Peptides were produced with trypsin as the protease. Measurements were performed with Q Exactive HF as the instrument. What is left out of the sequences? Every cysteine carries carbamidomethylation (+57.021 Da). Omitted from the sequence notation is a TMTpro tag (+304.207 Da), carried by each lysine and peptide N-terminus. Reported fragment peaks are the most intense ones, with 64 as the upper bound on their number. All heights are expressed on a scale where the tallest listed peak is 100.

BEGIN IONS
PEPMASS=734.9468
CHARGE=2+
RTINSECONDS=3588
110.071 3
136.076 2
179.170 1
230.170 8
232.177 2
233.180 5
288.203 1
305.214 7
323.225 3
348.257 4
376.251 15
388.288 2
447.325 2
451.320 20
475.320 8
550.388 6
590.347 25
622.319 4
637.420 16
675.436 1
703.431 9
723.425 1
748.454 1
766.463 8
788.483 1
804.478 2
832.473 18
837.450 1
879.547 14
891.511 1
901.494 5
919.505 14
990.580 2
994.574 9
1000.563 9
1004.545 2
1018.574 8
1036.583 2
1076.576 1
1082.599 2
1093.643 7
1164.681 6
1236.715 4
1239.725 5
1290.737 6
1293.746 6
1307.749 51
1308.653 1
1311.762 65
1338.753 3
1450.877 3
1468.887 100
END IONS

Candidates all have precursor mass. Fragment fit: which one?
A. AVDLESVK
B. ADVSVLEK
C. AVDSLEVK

Answer: A (AVDLESVK). Matching b and y ions: 14 for A, 6 for B and 10 for C.

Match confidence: 0.99
Labelled peaks: y1 +K 451.320, y2 +V 550.388, y3 +S 637.420, y4 +E 766.463, y5 +L 879.547, y6 +D 994.574, y7 +V 1093.643, b1 +A 376.251, b2 +V 475.320, b3 +D 590.347, b4 +L 703.431, b5 +E 832.473, b6 +S 919.505, b7 +V 1018.574, y4-H2O 748.454, b6-H2O 901.494, b7-H2O 1000.563, a1 348.257, a2 447.325, a4 675.436, a5 804.478, a6 891.511, a7 990.580, parent 1468.887, whole tag 305.214